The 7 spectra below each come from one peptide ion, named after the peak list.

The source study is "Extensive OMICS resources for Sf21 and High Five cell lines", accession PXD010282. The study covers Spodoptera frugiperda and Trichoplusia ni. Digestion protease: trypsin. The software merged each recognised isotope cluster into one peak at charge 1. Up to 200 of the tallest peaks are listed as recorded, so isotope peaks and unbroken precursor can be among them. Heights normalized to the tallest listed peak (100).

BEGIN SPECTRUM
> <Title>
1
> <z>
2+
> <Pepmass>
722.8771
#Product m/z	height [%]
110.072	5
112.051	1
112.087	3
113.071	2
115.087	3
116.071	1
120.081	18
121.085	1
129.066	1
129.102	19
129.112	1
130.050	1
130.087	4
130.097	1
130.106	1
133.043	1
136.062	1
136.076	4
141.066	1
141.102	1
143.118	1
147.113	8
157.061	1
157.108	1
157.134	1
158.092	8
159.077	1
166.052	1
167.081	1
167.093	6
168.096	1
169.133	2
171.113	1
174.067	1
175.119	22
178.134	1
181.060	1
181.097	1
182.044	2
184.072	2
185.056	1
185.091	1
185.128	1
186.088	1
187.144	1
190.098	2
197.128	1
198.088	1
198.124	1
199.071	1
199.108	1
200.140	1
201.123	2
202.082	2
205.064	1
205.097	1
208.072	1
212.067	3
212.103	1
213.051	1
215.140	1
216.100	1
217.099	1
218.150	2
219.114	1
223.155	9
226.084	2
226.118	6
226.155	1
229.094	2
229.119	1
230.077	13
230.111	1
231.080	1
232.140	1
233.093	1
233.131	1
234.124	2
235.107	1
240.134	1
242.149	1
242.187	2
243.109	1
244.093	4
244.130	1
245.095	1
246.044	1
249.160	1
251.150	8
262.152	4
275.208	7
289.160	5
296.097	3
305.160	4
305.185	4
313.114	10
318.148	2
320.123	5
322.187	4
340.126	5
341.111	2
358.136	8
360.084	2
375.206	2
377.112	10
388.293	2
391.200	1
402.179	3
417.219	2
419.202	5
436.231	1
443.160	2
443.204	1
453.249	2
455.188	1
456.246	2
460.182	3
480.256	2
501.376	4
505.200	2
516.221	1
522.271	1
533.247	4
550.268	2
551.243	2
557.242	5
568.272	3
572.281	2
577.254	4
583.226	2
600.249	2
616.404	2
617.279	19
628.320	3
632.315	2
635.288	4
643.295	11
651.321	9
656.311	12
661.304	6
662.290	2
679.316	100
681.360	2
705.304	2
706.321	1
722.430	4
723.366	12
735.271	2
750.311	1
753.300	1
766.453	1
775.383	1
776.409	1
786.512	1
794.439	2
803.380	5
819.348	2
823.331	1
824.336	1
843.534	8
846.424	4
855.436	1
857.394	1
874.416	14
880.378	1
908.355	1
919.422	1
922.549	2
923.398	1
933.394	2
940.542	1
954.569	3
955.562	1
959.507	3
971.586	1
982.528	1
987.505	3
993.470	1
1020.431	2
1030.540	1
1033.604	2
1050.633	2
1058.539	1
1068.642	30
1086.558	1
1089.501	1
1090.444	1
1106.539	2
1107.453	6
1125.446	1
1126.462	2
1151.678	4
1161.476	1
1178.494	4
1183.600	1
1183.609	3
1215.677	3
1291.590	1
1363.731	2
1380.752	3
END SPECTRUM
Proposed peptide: NDM[+15.9949]PQGGIDLLKK, 99%
Elemental formula: C61H105N17O21S | Mass error: +0.3 ppm
Interpreted peaks:
mz,ion
147.113,y1
275.208,y2
388.293,y3
501.376,y4
616.404,y5
786.512,y7
843.534,y8
971.586,y9
1068.642,y10
1215.677,y11
230.077,b2
377.112,b3
129.102,y1-18
130.087,y1-17
954.569,y9-17
1050.633,y10-18
1151.678,y11-64
212.067,b2-18
213.051,b2-17
313.114,b3-64
360.084,b3-17
880.378,b9-64
993.470,b10-64
202.082,a2
231.080,b2 iso1

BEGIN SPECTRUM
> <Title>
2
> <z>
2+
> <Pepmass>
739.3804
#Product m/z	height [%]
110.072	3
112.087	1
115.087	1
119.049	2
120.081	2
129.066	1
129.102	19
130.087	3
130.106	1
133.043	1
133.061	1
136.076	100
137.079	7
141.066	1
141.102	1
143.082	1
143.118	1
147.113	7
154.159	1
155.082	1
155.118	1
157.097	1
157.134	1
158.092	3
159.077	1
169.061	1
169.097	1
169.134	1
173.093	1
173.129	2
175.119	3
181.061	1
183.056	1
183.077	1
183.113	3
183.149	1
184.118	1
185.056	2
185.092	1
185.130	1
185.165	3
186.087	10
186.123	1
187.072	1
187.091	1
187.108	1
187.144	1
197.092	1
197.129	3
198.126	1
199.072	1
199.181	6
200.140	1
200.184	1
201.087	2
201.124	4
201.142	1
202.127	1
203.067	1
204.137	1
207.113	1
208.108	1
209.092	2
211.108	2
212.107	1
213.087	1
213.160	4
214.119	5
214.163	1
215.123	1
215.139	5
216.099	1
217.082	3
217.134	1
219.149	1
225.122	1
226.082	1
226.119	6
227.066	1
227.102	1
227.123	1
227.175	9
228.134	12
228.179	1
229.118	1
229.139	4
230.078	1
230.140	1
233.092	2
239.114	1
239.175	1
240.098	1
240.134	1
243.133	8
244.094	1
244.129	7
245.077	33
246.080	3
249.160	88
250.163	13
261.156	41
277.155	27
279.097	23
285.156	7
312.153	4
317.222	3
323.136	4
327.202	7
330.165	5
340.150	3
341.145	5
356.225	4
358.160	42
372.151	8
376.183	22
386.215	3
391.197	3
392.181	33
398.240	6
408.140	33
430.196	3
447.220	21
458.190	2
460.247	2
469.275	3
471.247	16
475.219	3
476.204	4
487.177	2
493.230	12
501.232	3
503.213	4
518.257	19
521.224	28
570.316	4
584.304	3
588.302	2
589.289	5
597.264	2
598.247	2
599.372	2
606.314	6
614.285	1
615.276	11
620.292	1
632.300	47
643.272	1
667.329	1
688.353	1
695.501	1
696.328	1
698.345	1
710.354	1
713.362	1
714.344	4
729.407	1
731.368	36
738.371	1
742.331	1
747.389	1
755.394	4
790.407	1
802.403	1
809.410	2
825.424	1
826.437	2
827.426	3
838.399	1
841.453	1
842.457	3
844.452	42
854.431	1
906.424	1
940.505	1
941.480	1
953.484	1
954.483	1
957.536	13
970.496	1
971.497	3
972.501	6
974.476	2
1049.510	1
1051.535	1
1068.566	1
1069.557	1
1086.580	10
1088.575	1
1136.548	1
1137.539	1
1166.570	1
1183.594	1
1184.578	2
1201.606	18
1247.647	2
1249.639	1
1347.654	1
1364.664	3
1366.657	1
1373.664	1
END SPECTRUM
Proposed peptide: IYDEILVNAADNK, 99%
Elemental formula: C65H104N16O23 | Mass error: +0.2 ppm
Interpreted peaks:
mz,ion
147.113,y1
261.156,y2
376.183,y3
447.220,y4
518.257,y5
632.300,y6
731.368,y7
844.452,y8
957.536,y9
1086.580,y10
1201.606,y11
1364.664,y12
277.155,b2
392.181,b3
521.224,b4
747.389,b6
129.102,y1-18
130.087,y1-17
244.129,y2-17
430.196,y4-17
501.232,y5-17
614.285,y6-18
615.276,y6-17
713.362,y7-18
714.344,y7-17
826.437,y8-18
827.426,y8-17
940.505,y9-17
1068.566,y10-18
1183.594,y11-18
1184.578,y11-17
1347.654,y12-17
503.213,b4-18
249.160,a2
493.230,a4
115.087,int. AA-28
143.082,int. AA
158.092,int. NA-28
159.077,int. AD-28
185.165,int. LV-28
186.087,int. NA
186.123,int. VN-28
187.072,int. AD
199.181,int. IL-28
213.160,int. LV
214.119,int. VN
215.139,int. EI-28
217.082,int. DE-28
225.122,int. EI-18
227.066,int. DE-18
227.175,int. IL
230.078,int. DN
243.133,int. EI
245.077,int. DE
279.097,int. YD
285.156,int. VNA
327.202,int. LVN
340.150,int. DEI-18
358.160,int. DEI
372.151,int. NAAD
398.240,int. LVNA
408.140,int. YDE
471.247,int. DEIL
136.076,imm. Y
130.106,y1-18 iso1
137.079,imm. Y iso1
187.091,int. NA iso1
200.184,int. IL-28 iso1
214.163,int. LV iso1
215.123,int. VN iso1
228.179,int. IL iso1
246.080,int. DE iso1
250.163,a2 iso1

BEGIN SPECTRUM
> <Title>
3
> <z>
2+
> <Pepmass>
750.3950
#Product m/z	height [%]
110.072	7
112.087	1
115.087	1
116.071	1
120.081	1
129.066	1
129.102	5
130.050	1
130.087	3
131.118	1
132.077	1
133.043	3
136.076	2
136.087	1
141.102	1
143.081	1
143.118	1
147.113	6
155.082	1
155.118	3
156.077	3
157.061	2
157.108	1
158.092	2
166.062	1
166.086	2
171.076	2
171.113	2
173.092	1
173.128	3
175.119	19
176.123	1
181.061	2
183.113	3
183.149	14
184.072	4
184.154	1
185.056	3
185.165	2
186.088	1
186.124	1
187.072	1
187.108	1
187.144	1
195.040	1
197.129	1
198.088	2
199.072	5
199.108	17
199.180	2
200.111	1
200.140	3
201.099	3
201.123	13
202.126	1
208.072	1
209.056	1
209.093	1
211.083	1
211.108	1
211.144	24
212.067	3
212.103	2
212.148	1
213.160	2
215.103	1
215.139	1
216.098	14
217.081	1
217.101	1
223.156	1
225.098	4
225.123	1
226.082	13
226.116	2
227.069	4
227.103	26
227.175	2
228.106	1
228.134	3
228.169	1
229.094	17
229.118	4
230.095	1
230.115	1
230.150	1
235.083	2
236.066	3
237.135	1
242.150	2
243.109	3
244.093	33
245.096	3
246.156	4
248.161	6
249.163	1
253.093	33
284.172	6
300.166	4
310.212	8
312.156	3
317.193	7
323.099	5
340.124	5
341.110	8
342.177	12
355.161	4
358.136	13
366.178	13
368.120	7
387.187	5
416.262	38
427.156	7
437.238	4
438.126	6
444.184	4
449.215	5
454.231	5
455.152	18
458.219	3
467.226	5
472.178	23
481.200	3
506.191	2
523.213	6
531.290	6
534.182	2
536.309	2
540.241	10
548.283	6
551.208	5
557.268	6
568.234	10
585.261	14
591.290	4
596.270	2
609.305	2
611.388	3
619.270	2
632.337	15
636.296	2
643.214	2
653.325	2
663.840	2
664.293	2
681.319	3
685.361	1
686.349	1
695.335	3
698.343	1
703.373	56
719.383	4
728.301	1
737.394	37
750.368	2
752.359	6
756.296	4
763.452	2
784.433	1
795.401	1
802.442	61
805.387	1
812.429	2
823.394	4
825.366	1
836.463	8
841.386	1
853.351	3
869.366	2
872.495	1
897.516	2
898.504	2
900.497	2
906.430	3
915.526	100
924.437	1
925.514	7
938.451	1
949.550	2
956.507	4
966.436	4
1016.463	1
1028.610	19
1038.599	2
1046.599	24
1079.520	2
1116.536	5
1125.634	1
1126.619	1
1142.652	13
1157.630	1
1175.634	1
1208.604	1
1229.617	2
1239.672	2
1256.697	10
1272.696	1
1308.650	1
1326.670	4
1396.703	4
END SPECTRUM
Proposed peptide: NENNILVATDVAAR, 99%
Elemental formula: C62H106N20O23 | Mass error: +1.0 ppm
Interpreted peaks:
mz,ion
175.119,y1
246.156,y2
317.193,y3
416.262,y4
531.290,y5
632.337,y6
703.373,y7
802.442,y8
915.526,y9
1028.610,y10
1142.652,y11
1256.697,y12
244.093,b2
358.136,b3
472.178,b4
585.261,b5
698.343,b6
157.108,y1-18
158.092,y1-17
300.166,y3-17
685.361,y7-18
686.349,y7-17
784.433,y8-18
897.516,y9-18
898.504,y9-17
1125.634,y11-17
1239.672,y12-17
226.082,b2-18
227.069,b2-17
340.124,b3-18
341.110,b3-17
455.152,b4-17
568.234,b5-17
681.319,b6-17
1308.650,b13-17
216.098,a2
444.184,a4
557.268,a5
115.087,int. AA-28
143.081,int. AA
143.118,int. VA-28
155.082,int. AT-18
171.113,int. VA
173.092,int. AT
185.165,int. LV-28
187.108,int. DV-28
199.072,int. TD-18
199.180,int. IL-28
200.140,int. NI-28
201.099,int. NN-28
213.160,int. LV
215.103,int. DV
217.081,int. TD
227.175,int. IL
228.134,int. NI
229.094,int. NN
242.150,int. VAA
342.177,int. NNI
387.187,int. VATD
112.087,imm. R-17
176.123,y1 iso1
217.101,a2 iso1
230.095,int. NN iso1
245.096,b2 iso1

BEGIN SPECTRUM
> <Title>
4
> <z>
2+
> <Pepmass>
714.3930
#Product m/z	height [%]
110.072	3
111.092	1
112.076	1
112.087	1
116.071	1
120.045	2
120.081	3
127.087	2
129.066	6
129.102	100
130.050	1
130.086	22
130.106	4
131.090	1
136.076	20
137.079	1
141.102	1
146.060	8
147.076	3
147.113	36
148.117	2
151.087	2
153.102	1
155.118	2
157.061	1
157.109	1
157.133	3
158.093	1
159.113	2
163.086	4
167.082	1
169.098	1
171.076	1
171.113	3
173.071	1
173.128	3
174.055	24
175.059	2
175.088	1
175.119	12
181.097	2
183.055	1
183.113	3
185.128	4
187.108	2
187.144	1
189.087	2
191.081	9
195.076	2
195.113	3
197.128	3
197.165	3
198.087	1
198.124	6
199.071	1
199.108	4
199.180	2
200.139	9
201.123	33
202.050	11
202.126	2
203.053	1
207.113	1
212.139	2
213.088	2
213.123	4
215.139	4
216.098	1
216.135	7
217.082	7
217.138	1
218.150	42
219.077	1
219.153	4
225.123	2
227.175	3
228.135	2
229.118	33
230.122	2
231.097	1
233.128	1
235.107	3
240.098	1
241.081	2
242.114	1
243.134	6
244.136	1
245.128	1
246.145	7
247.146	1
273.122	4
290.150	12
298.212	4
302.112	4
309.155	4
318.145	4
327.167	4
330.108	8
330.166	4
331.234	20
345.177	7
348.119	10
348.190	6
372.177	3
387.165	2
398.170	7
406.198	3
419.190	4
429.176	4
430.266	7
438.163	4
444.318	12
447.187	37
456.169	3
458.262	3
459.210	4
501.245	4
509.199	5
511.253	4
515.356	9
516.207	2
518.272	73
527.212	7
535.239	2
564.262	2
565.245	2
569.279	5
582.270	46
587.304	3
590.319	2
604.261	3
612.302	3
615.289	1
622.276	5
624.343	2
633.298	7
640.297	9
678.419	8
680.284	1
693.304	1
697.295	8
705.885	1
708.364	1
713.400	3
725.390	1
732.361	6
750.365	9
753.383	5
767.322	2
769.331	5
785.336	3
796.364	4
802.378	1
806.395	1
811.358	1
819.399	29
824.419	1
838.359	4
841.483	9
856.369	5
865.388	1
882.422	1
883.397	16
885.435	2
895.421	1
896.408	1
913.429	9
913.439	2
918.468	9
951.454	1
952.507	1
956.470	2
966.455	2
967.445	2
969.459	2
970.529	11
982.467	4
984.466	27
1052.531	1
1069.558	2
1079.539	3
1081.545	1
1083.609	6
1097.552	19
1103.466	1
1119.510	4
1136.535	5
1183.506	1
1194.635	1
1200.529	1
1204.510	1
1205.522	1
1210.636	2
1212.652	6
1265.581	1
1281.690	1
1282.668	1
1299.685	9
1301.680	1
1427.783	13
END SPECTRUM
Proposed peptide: KSEIEYYALLAK, 99%
Elemental formula: C67H106N14O20 | Mass error: +0.5 ppm
Interpreted peaks:
mz,ion
147.113,y1
218.150,y2
331.234,y3
444.318,y4
515.356,y5
678.419,y6
841.483,y7
970.529,y8
1083.609,y9
1212.652,y10
1299.685,y11
216.135,b2
345.177,b3
458.262,b4
587.304,b5
750.365,b6
913.429,b7
984.466,b8
1097.552,b9
1210.636,b10
129.102,y1-18
130.086,y1-17
200.139,y2-18
201.123,y2-17
952.507,y8-18
1194.635,y10-18
1282.668,y11-17
198.124,b2-18
199.108,b2-17
327.167,b3-18
732.361,b6-18
895.421,b7-18
896.408,b7-17
966.455,b8-18
967.445,b8-17
1079.539,b9-18
430.266,a4
885.435,a7
956.470,a8
1069.558,a9
705.885,parent-17^2
1427.783,parent
298.212,int. ALL
330.166,int. SEI
348.190,int. YAL
372.177,int. EIE
398.170,int. YYA
406.198,int. IEY
459.210,int. SEIE
511.253,int. YYAL
527.212,int. EYYA
535.239,int. EIEY
136.076,imm. Y
130.106,y1-18 iso1
131.090,y1-17 iso1
137.079,imm. Y iso1
148.117,y1 iso1
202.126,y2-17 iso1
217.138,b2 iso1
219.153,y2 iso1

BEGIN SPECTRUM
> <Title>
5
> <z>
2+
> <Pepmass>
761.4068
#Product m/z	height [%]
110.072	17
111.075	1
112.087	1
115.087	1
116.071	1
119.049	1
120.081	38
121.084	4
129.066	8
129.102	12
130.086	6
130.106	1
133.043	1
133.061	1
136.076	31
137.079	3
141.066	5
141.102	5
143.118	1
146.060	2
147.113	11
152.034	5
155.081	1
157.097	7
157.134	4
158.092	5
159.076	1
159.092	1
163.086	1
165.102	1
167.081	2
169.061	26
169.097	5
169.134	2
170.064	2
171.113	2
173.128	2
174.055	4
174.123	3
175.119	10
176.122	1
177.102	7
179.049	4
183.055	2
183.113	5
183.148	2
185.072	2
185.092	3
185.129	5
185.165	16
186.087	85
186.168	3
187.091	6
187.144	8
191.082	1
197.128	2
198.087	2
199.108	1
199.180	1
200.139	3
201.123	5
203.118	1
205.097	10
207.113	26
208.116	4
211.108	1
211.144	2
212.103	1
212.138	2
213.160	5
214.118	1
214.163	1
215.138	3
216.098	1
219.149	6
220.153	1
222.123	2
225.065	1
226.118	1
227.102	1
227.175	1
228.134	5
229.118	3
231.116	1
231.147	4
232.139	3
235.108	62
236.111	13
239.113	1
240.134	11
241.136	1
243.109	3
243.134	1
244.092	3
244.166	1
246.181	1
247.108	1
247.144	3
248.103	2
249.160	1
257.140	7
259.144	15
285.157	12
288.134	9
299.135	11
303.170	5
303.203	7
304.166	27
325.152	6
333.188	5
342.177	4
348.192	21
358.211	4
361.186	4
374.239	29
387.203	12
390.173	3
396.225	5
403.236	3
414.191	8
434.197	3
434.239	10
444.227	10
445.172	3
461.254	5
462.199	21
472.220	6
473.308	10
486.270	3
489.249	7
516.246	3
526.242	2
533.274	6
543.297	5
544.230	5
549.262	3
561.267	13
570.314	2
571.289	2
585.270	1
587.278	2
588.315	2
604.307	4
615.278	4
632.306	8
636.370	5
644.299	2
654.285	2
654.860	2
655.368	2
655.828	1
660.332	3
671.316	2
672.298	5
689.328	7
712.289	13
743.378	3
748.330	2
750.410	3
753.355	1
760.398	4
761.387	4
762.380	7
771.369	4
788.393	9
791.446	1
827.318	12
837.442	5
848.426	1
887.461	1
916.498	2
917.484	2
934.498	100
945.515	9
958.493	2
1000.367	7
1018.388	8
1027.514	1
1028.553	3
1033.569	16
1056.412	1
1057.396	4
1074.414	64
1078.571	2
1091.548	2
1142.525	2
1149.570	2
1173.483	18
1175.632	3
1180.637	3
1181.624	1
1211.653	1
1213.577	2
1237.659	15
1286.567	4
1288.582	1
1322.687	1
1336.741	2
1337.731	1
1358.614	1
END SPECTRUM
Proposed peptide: GQVGFVPSNYVAGVK, 99%
Elemental formula: C70H108N18O20 | Mass error: +0.2 ppm
Interpreted peaks:
mz,ion
147.113,y1
246.181,y2
303.203,y3
374.239,y4
473.308,y5
636.370,y6
750.410,y7
837.442,y8
934.498,y9
1033.569,y10
1180.637,y11
1237.659,y12
186.087,b2
285.157,b3
342.177,b4
489.249,b5
588.315,b6
129.102,y1-18
130.086,y1-17
169.061,b2-17
325.152,b4-17
472.220,b5-17
571.289,b6-17
158.092,a2
461.254,a5
228.134,int. VAG
299.135,int. PSN
304.166,int. VGF
403.236,int. VGFV
462.199,int. PSNY
561.267,int. PSNYV
632.306,int. PSNYVA
120.081,imm. F
136.076,imm. Y
121.084,imm. F iso1
130.106,y1-18 iso1
137.079,imm. Y iso1
170.064,b2-17 iso1
187.091,b2 iso1

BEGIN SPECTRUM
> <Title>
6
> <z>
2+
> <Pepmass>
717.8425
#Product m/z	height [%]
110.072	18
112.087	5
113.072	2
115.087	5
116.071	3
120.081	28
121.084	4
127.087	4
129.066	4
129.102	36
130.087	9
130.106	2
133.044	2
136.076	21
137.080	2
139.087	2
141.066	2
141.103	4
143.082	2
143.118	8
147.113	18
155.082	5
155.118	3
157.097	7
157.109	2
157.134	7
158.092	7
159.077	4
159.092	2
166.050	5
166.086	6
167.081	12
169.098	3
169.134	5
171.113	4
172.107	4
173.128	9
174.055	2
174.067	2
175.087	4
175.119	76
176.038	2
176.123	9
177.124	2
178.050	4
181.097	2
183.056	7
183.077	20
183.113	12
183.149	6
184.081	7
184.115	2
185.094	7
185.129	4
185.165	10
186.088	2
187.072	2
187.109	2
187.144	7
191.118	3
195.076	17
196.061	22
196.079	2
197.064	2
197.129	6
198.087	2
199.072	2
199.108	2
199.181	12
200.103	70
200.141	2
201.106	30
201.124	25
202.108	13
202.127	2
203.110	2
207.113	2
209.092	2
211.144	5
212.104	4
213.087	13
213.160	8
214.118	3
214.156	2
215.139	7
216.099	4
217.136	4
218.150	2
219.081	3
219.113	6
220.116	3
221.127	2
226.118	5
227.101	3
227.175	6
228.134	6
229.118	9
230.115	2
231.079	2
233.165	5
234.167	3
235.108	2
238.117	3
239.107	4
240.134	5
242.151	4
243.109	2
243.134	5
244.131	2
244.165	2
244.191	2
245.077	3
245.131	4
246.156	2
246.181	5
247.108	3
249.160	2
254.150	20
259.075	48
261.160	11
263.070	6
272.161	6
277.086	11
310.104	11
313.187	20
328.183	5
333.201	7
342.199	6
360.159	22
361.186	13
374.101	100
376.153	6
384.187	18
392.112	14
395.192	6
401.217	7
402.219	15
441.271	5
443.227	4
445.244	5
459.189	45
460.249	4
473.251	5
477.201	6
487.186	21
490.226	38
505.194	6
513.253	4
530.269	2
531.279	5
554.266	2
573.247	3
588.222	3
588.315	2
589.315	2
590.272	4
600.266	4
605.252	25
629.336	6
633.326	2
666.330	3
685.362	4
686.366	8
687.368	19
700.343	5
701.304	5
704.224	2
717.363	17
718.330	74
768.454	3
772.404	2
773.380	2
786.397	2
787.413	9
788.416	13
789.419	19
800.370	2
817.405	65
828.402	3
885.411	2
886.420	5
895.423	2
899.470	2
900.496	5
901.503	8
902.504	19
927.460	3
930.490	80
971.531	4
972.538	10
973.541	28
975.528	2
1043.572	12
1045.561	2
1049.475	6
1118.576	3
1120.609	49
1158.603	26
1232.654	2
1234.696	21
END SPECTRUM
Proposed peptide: EM[+15.9949]DILVLDEADR, 99%
Elemental formula: C59H99N15O24S | Mass error: -0.3 ppm
Interpreted peaks:
mz,ion
175.119,y1
361.186,y3
490.226,y4
605.252,y5
817.405,y7
930.490,y8
1043.572,y9
1158.603,y10
277.086,b2
392.112,b3
505.194,b4
157.109,y1-18
158.092,y1-17
588.222,y5-17
701.304,y6-17
213.087,b2-64
259.075,b2-18
374.101,b3-18
487.186,b4-18
600.266,b5-18
477.201,a4
376.153,int. M[+15.9949]DI
441.271,int. DILV
112.087,imm. R-17
176.123,y1 iso1
177.124,y1 iso2

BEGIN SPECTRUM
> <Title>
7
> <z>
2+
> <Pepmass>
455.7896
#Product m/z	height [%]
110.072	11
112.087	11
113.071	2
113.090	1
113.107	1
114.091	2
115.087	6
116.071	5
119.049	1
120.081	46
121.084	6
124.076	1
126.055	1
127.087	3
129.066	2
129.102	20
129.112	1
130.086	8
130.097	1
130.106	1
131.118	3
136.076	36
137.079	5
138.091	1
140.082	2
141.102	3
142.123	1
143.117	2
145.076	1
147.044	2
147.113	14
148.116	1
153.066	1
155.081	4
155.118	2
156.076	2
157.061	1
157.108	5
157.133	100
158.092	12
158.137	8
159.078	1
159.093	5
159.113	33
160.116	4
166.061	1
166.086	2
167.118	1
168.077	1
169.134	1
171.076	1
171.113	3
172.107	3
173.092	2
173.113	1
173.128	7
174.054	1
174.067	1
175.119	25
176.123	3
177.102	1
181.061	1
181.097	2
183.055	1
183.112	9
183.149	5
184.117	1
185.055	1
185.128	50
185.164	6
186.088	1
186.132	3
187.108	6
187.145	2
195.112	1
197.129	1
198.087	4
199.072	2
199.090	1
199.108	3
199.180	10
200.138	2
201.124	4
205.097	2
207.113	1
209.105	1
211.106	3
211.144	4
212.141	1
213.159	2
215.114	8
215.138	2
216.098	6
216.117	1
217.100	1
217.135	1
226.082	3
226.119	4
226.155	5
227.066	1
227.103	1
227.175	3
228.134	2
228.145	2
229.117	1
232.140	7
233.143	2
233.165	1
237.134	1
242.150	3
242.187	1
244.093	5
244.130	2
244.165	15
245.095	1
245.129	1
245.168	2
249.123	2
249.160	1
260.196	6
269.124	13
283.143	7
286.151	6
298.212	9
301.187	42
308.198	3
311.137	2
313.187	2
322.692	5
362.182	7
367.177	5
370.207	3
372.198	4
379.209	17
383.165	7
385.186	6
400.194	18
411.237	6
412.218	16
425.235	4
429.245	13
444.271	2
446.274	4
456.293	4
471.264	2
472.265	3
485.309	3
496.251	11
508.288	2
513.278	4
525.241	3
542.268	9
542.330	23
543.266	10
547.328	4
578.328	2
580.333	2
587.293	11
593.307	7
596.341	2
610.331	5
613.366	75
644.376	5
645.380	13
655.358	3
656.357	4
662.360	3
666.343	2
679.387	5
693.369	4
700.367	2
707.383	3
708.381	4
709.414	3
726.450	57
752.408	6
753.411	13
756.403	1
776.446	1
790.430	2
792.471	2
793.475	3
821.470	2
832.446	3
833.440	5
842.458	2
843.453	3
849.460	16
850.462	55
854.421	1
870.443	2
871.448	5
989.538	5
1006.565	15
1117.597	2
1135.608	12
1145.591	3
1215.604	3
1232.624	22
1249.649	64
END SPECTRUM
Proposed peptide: ALIALQGPK, 99%
Elemental formula: C42H75N11O11 | Mass error: -0.1 ppm
Interpreted peaks:
mz,ion
147.113,y1
244.165,y2
301.187,y3
429.245,y4
542.330,y5
613.366,y6
726.450,y7
185.128,b2
298.212,b3
129.102,y1-18
130.086,y1-17
226.155,y2-18
411.237,y4-18
412.218,y4-17
596.341,y6-17
167.118,b2-18
157.133,a2
313.187,int. ALQ
370.207,int. ALQG
148.116,y1 iso1
158.137,a2 iso1
186.132,b2 iso1
245.168,y2 iso1